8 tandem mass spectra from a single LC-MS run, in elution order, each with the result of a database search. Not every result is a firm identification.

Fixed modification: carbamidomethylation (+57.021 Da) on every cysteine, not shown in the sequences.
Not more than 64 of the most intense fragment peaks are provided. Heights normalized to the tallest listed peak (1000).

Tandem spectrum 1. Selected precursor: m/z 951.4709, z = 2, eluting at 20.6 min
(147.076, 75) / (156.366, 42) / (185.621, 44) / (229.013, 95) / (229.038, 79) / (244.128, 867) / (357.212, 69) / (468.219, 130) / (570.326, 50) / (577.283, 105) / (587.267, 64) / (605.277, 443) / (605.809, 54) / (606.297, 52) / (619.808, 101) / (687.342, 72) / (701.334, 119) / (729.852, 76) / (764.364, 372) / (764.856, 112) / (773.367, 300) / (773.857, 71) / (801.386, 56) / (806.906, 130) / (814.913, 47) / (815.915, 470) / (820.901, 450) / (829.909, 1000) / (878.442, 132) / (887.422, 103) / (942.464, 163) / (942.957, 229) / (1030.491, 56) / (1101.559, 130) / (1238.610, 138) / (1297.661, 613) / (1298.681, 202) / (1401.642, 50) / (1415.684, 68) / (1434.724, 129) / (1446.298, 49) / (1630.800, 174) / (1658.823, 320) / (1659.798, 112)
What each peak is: y1 +Q 147.08, y3 +LP 357.21, y7 801.39, y12 1297.66, y13 +H 1434.72, y16 2+ +DSH 887.42, b2 +KD 244.13, b4 +SH 468.22, b5 +H 605.28, b7 +PA 773.37, b10 +RTA 1101.56, b11 +H 1238.61, b11 2+ 619.81, b12 2+ +Y 701.33, b13 2+ +G 729.85, b15 +SL 1658.82, b15 2+ 829.91, b16 2+ +P 878.44, b5-H2O 587.27, b14-H2O 2+ 764.36, b14-NH3 2+ 764.86, b15-H2O 2+ 820.90, a5 577.28, p-H2O 2+ 942.46, p-NH3 2+ 942.96
Peptide call: KDSHHPARTAHYGSLPQ (0.99)
Chemical formula: C82H124N28O25; Protein's organism: Homo sapiens; Measured neutral mass: 1900.927 Da; Order not shown by the fragments: S3-H4, P6-A7, R8-A10

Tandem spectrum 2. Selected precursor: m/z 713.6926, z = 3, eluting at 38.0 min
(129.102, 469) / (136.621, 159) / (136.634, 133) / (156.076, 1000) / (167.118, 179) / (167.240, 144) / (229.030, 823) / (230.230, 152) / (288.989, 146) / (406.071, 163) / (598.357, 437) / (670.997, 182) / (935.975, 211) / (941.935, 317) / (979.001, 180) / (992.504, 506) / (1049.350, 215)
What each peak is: y1 +H 156.08, y17 2+ 941.94, y18 3+ +K 671.00, b2 2+ +KK 129.10, b17 2+ 935.98, b18 2+ +L 992.50
Peptide call: KKEEELQGALARGDDETLH (0.60) / something unlisted (0.40)
Measured neutral mass: 2138.056 Da

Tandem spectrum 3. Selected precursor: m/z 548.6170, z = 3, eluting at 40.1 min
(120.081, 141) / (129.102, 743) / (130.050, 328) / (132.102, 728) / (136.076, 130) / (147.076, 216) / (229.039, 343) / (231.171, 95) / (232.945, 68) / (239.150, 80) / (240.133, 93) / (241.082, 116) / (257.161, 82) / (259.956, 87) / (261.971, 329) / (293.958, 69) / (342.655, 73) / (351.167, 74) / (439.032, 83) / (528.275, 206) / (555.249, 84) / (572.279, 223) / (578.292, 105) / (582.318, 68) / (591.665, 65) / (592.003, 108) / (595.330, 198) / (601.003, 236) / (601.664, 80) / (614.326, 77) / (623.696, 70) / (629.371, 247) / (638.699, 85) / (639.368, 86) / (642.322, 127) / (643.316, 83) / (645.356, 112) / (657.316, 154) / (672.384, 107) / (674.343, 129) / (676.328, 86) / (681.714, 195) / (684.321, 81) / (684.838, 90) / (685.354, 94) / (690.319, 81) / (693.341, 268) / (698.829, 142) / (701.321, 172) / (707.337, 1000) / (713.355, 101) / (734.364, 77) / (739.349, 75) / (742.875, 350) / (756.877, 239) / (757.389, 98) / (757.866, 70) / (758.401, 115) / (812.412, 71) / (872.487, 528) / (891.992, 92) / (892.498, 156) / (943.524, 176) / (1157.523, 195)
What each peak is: y1 +L 132.10, y2 +V 231.17, y5 +REE 645.36, y7 +NL 872.49, y8 +A 943.52, b2 +KQ 257.16, b5 +SNN 572.28, b6 +E 701.32, b6 2+ 351.17, b10 2+ 578.29, b12 2+ +EE 707.34, b13 2+ +V 756.88, y9-NH3 2+ 528.28, y11-NH3 2+ 642.32, b2-H2O 239.15, b2-NH3 240.13, b2-H2O 2+ 120.08, b5-NH3 555.25, b6-NH3 2+ 342.66, b12-NH3 2+ 698.83
Peptide call: KQSNNEANLREEVL (0.99)
Chemical formula: C67H114N22O26; Protein's organism: Homo sapiens; Measured neutral mass: 1642.829 Da; Order not shown by the fragments: K1-Q2, S3-N5, N8-L9

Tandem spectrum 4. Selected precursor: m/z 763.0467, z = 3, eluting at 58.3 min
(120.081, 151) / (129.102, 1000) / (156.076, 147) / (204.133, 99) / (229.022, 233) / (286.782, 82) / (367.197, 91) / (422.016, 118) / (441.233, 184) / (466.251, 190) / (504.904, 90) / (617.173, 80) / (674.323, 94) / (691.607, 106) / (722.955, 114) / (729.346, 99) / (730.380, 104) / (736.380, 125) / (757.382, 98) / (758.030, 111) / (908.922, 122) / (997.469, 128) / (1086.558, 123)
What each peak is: y2 +KG 204.13, y3 +Y 367.20, y9 997.47, y16 2+ 908.92, p-NH3 3+ 757.38, imm. F 120.08
Peptide call: KATAVM[Oxidation]PDGQFKDISLSDYKG (0.60) / something unlisted (0.40)
Measured neutral mass: 2286.118 Da

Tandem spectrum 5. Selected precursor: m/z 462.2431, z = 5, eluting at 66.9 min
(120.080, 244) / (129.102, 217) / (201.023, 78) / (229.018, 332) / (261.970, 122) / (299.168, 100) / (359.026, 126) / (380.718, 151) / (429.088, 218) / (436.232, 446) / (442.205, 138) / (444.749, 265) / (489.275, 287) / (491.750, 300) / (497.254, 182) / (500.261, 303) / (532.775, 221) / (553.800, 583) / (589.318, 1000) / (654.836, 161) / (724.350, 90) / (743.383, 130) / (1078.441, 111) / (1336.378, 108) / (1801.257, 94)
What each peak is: y8 2+ 489.28, y9 2+ +E 553.80, y10 2+ +A 589.32, y11 2+ +M 654.84, b7 2+ 436.23, b8 2+ +Q 500.26, b8-NH3 2+ 491.75, imm. F 120.08
Peptide call: KERESLQQMAEVTREGFRL (0.90)
Chemical formula: C97H163N31O32S; Protein's organism: Homo sapiens; Measured neutral mass: 2306.179 Da; Order not shown by the fragments: K1-Q7, V12-L19

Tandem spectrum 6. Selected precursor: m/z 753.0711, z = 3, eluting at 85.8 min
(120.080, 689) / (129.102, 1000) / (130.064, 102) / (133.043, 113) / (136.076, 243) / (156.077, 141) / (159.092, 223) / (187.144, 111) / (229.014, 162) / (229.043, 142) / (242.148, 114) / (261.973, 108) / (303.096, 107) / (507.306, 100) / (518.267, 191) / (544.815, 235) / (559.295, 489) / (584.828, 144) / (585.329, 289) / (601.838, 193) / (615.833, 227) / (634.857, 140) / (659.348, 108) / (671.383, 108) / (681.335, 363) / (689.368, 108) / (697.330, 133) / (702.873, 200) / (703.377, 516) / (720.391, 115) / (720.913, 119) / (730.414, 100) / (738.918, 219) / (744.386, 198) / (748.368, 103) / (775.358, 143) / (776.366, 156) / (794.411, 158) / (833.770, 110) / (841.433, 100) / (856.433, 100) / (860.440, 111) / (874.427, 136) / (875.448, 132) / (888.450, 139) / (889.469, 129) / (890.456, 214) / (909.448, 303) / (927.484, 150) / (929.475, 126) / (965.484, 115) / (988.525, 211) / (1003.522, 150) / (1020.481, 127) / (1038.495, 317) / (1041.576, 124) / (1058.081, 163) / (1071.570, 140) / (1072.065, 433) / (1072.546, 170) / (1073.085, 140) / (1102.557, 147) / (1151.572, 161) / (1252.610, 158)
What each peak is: y5 518.27, y6 +Y 681.34, y7 +L 794.41, y8 +D 909.45, y9 +E 1038.50, y10 +L 1151.57, y11 +T 1252.61, b16 2+ 927.48, y9-H2O 1020.48, b6-NH3 689.37, b10-H2O 2+ 544.82, b11-NH3 2+ 601.84, imm. Y 136.08
Peptide call: KNVVHQLSVTLEDLYNGATR (0.90)
Chemical formula: C98H161N29O32; Protein's organism: Homo sapiens; Measured neutral mass: 2256.191 Da; Order not shown by the fragments: K1-V9, G17-R20

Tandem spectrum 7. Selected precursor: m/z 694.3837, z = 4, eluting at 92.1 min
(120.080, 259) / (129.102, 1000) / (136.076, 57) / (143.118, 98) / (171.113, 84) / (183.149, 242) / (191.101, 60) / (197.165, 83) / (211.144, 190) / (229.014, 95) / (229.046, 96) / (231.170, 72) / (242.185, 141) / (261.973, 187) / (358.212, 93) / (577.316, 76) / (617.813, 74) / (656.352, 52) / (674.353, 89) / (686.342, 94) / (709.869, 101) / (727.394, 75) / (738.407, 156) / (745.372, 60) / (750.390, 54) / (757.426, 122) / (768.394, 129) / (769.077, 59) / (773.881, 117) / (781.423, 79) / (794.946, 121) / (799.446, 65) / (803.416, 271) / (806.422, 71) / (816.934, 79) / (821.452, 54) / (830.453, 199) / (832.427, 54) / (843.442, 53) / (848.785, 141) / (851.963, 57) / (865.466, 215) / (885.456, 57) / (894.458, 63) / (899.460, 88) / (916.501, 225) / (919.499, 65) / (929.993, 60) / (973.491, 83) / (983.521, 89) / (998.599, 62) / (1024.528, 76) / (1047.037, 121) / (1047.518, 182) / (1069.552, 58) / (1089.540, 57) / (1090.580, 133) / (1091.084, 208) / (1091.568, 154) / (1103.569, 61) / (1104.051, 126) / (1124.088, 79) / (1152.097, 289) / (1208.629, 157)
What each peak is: y2 +LV 231.17, y7 803.42, y8 +I 916.50, b2 +KI 242.19, b10 998.60, b14 2+ 738.41, b15 2+ +I 794.95, b16 2+ +A 830.45, b22 2+ 1208.63, b24 3+ +AG 848.79, y8-NH3 899.46, b16-H2O 2+ 821.45, internal PIF 358.21, imm. F 120.08
Peptide call: KIPIFSAAGLPHNEIAAQICRQAGLV (0.90)
Chemical formula: C124H204N36O34S; Measured neutral mass: 2773.506 Da; Order not shown by the fragments: K1-I2, P3-L10, P11-E14, A17-Q18, C20-Q22, A23-G24, L25-V26

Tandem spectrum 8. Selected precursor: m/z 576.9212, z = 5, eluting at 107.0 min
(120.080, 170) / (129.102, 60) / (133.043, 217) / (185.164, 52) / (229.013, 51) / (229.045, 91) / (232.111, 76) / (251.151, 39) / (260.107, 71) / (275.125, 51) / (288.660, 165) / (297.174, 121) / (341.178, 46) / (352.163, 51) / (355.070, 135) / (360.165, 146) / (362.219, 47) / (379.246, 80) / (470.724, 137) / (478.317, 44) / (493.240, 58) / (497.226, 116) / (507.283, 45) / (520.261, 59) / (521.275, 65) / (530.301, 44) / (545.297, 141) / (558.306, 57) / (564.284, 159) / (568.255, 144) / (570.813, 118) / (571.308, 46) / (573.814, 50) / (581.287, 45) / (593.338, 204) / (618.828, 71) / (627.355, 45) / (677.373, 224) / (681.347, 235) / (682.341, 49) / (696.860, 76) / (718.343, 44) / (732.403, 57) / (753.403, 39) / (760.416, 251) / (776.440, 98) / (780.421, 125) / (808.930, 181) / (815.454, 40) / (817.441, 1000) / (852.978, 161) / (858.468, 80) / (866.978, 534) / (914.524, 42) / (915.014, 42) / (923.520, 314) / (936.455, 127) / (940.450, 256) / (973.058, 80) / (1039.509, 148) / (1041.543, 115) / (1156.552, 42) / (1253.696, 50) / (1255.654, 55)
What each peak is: y5 564.28, y6 +L 677.37, y7 +V 776.44, b3 +KLH 379.25, b4 +V 478.32, b5 +D 593.34, b5 2+ 297.17, b10 2+ 618.83, b13 2+ +LLG 760.42, b13 3+ 507.28, b14 2+ +N 817.44, b14 3+ 545.30, b15 2+ +V 866.98, b16 2+ +L 923.52, b17 2+ +V 973.06, b3-NH3 362.22, b5-NH3 2+ 288.66, b14-NH3 2+ 808.93, b15-NH3 2+ 858.47, b16-H2O 2+ 914.52, b16-NH3 2+ 915.01, internal VC-CO 232.11, internal LH 251.15, internal VC 260.11, internal HVD 352.16, imm. F 120.08, imm. C(cam) 133.04
Peptide call: KLHVDPENFRLLGNVLVCVLARNFG (0.99)
Chemical formula: C130H210N38O34S; Protein's organism: Homo sapiens; Measured neutral mass: 2879.570 Da; Order not shown by the fragments: K1-H3, P6-R10, L11-G13, A21-G25

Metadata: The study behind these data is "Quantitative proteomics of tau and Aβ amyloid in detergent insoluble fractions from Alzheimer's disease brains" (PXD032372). The biological source of the sample is Homo sapiens. 1% sarkosyl extraction of frontal cortex, 100,000g pellet, trypsin or Lys-N digestion, stable isotope labelled standards, label-free LC-MS/MS on Orbitrap. Sample conditions: material: frontal cortex; clinical group: Alzheimer's disease. Proteins were digested with Lys-N. Instrument used: Orbitrap Eclipse. Fragmentation used: HCD.